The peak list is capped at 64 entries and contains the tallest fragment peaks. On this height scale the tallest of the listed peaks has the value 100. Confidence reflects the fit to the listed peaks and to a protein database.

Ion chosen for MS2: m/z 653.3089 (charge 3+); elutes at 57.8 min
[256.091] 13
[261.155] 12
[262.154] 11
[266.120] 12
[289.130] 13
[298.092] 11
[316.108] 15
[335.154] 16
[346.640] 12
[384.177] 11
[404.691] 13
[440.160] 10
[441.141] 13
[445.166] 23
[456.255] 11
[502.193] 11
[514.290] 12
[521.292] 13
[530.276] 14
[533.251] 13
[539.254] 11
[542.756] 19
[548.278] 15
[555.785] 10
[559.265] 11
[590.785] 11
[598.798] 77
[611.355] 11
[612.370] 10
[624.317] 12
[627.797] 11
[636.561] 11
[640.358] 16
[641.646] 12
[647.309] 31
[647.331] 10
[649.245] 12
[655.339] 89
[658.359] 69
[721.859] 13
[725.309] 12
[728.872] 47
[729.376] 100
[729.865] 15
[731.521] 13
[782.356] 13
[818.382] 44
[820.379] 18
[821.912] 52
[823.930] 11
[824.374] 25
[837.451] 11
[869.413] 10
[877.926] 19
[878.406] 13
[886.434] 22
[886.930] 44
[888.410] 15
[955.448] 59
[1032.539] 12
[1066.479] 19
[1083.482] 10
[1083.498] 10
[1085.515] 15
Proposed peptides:
1. GEEWFILQHC[Carbamidomethyl]PTWVR (firm, 99%)
PTMs: carbamidomethylation on C10
Chemical formula: C91H128N24O23S
Calculated monoisotopic mass: 1956.9305 Da
Neutral mass: 1956.905 Da
Order taken from the database: G1-E2, P11-R15
Ions assigned: int(FI) at 261.155, int(QH) at 266.120, int(HC[Carbamidomethyl]) at 298.092, b3 at 316.108, int(EEW) at 445.166, b4 at 502.193, y8-H2O^2+ at 533.251, y12^3+ at 548.278, y9^2+ at 598.798, y5-H2O at 640.358, precursor-H2O^3+ at 647.309, y10^2+ at 655.339, y5 at 658.359, y11^2+ at 728.872, y6 at 818.382, y12^2+ at 821.912, y13-NH3^2+ at 877.926, y13^2+ at 886.434, y13^2+ 13C at 886.930, y7 at 955.448, y8-NH3 at 1066.479, y8 at 1083.498

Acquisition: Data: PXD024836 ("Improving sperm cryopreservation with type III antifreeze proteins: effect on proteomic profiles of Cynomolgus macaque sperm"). Recorded for this sample: organism: Macaca fascicularis; material: sperm. Proteolysis was carried out with trypsin. MS used: timsTOF Pro.